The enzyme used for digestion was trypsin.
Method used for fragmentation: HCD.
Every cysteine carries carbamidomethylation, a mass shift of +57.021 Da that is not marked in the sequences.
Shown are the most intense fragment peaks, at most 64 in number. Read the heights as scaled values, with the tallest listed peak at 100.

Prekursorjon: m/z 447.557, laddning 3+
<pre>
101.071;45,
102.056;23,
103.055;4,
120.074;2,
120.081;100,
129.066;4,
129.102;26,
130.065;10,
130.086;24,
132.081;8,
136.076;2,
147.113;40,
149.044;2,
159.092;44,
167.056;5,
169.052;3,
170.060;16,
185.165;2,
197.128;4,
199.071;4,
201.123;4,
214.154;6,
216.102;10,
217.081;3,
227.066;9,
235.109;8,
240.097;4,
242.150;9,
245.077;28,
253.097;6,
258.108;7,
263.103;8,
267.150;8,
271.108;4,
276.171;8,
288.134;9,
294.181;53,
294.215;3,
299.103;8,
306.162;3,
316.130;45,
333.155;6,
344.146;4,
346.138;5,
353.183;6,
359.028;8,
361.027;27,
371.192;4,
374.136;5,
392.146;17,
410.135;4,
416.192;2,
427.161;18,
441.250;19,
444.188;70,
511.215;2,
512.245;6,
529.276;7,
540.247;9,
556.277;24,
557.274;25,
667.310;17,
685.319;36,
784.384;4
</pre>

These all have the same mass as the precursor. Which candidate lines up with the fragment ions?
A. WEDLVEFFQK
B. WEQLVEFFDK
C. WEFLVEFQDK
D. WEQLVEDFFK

Answer: D, WEQLVEDFFK. Matched b and y ions per candidate: 2 for A, 7 for B, 2 for C and 9 for D.

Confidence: firm
Peaks accounted for: 101.071 [imm. Q] | 102.056 [imm. E] | 120.081 [imm. F] | 129.102 [y1-H2O] | 130.086 [y1-NH3] | 147.113 [y1] | 159.092 [imm. W] | 214.154 [internal-QL-CO] | 217.081 [internal-ED-CO] | 227.066 [internal-ED-H2O] | 235.109 [internal-DF-CO] | 240.097 [internal-EQ-H2O] | 242.150 [internal-QL] | 245.077 [internal-ED] | 258.108 [internal-EQ] | 263.103 [internal-DF] | 276.171 [y2-H2O] | 288.134 [a2] | 294.181 [y2] | 316.130 [b2] | 344.146 [internal-VED] | 353.183 [internal-EQL-H2O] | 371.192 [internal-EQL] | 374.136 [internal-EDF-H2O] | 392.146 [internal-EDF] | 416.192 [a3] | 427.161 [b3-NH3] | 441.250 [y3] | 444.188 [b3] | 529.276 [a4] | 540.247 [b4-NH3] | 556.277 [y4] | 557.274 [b4] | 667.310 [y5-H2O] | 685.319 [y5] | 784.384 [y6]